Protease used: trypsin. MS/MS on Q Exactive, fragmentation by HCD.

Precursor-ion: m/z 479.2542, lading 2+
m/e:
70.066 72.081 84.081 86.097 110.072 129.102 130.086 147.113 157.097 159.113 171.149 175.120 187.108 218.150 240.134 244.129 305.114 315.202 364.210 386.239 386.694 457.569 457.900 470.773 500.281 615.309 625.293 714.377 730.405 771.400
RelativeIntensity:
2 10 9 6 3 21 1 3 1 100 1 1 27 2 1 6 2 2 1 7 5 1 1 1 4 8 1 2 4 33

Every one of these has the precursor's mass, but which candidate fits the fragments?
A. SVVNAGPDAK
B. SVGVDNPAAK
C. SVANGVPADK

B. b and y ions matched to peaks: 5 for A, 9 for B and 3 for C.

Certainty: 98%
Peak assignments: imm. P (70.066) | imm. V (72.081) | imm. K-NH3 (84.081) | y1-H2O (129.102) | y1-NH3 (130.086) | y1 (147.113) | int. VG (157.097) | a2 (159.113) | b2 (187.108) | y2 (218.150) | int. PAA (240.134) | b3 (244.129) | y4 (386.239) | y5 (500.281) | y6 (615.309) | y7 (714.377) | y8 (771.400)